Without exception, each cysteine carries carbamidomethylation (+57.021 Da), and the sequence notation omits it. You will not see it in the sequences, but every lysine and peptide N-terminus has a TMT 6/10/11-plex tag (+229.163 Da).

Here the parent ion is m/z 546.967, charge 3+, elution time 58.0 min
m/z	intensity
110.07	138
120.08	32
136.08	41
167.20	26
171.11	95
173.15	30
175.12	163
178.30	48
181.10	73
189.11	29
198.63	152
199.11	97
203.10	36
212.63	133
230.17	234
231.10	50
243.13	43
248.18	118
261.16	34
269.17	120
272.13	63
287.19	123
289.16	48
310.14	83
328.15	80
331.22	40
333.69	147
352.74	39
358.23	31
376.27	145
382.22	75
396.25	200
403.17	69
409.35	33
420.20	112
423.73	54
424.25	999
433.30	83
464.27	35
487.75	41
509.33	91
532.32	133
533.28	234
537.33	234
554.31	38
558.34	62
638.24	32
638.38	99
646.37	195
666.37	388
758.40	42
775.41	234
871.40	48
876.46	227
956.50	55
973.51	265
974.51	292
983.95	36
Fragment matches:
175.12	y1 +R
289.16	y2 +N
420.20	y3 +M
533.28	y4 +L
646.37	y5 +L
775.41	y6 +E
876.46	y7 +T
973.51	y8 +P
287.19	b1 +G
424.25	b2 +H
212.63	b2^2
537.33	b3 +L
269.17	b3^2
666.37	b4 +E
333.69	b4^2
382.22	b5^2 +P
272.13	y2-NH3
403.17	y3-NH3
423.73	b6-H2O^2
396.25	a2
638.38	a4
171.11	internal PT-CO
181.10	internal PT-H2O
199.11	internal PT
203.10	internal TE-CO
231.10	internal TE
243.13	internal LE
310.14	internal EPT-H2O
328.15	internal EPT
110.07	imm H
230.17	cleaved tag
974.51	y8 13C
Peptide: GHLEPTELLMNR, 99%
PTMs: only the fixed ones; Chemical formula: C68[13C]4H120N19[15N]O21S; Intensity explained: 78%; Cleavages seen: 11 of 11

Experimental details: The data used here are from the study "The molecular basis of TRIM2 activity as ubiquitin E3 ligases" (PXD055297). Species listed for the study: Homo sapiens and Mus musculus. Recorded for this sample: method: TMT isobaric labelling, high pH reversed-phase fractionation, nanoLC-MS/MS DDA; fraction: fraction 11. Protease used: trypsin. Fragmented using HCD.